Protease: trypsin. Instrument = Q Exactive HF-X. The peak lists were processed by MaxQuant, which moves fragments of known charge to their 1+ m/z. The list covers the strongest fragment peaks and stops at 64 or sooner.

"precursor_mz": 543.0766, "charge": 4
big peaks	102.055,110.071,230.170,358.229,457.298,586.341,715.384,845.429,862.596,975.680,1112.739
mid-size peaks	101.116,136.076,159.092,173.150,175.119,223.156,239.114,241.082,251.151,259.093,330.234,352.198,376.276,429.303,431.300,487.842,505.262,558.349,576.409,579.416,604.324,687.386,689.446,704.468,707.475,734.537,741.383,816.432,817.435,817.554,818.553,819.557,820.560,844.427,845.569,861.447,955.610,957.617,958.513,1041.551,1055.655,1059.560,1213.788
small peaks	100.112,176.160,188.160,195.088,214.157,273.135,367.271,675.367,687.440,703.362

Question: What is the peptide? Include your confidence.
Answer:
#1 [+229.1629]-QVEEELTHLQK[+229.1629]K[+229.1629] - 99%

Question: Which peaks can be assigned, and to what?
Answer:
mz,ion
376.28,y1
367.27,y2++
431.30,y3++
487.84,y4++
358.23,b1
457.30,b2
586.34,b3
715.38,b4
844.43,b5
330.23,a1
429.30,a2
558.35,a3
687.39,a4
816.43,a5
352.20,internal-LTH
102.06,E immonium
110.07,H immonium
230.17,intact tag